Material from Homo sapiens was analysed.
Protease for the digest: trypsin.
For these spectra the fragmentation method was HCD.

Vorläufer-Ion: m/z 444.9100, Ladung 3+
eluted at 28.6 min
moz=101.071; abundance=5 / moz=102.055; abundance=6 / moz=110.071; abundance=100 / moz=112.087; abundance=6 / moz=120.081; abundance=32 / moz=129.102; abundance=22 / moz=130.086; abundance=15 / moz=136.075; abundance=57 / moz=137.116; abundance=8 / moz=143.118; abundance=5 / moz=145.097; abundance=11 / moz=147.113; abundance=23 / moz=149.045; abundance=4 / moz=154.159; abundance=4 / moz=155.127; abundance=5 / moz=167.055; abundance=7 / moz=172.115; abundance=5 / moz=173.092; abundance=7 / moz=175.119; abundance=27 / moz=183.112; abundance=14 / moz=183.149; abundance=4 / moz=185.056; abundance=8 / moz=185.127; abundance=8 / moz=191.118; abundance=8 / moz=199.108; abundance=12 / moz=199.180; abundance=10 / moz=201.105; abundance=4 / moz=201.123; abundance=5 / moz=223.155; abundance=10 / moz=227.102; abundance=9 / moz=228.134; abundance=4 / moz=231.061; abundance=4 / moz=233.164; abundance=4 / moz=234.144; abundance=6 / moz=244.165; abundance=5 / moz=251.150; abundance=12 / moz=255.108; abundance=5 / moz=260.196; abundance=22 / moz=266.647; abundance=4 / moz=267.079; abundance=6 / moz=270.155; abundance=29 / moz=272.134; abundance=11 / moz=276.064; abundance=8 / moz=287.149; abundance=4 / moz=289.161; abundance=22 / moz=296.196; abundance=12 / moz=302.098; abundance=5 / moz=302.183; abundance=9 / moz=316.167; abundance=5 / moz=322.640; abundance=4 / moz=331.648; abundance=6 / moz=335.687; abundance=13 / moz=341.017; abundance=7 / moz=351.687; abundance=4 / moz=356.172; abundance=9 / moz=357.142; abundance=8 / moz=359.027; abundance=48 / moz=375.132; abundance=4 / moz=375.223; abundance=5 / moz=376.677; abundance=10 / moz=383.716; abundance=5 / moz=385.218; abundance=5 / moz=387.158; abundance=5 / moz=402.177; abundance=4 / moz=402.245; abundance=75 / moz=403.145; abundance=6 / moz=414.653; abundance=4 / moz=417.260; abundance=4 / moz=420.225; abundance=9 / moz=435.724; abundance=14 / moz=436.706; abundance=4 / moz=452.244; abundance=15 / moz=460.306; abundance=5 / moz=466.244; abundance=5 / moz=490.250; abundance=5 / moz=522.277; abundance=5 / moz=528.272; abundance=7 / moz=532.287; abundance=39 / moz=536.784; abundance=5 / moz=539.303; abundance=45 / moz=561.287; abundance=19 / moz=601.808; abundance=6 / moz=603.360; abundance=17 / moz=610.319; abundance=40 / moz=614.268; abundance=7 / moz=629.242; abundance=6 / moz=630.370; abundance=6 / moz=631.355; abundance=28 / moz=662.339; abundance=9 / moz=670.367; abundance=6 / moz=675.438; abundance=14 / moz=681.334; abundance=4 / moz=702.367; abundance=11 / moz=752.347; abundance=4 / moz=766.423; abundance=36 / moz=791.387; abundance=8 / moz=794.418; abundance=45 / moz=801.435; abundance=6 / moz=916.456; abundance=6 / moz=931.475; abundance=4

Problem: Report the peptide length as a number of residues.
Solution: Length: 10 residues.

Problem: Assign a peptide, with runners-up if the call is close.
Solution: IFRDVYHLNR
Posterior probability: 99%

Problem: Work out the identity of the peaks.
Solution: 110.07: Imm-H | 402.25: y3 | 136.08: Imm-Y | 794.42: b6 | 539.30: y4 | 610.32: y9 2+ | 532.29: b4 | 766.42: a6 | 120.08: Imm-F | 270.16: y4 2+ | 631.36: b5 | 175.12: y1 | 289.16: y2 | 603.36: a5 | 251.15: internal HL | 702.37: y5 | 272.13: y2-NH3 | 223.16: internal HL-CO | 528.27: y8-NH3 2+ | 601.81: y9-NH3 2+ | 916.46: y7 | 112.09: Imm-R-NH3 | 801.44: y6 | 522.28: y4-NH3 | 466.24: b7 2+ | 385.22: y3-NH3 | 536.78: y8 2+ | 228.13: internal LN | 417.26: b3 | 351.69: y5 2+ | 931.48: b7 | 233.16: a2 | 266.65: b4 2+

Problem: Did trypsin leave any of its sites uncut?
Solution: Uncut after R3; total 1.

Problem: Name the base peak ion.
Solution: m/z 110.071, ion Imm-H, the immonium ion of histidine.

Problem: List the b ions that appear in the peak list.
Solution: b3, b4, b5, b6 and b7.

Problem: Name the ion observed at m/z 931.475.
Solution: That's b7 at m/z 931.475, in other words the first 7 residues (IFRDVYH), charge 1+.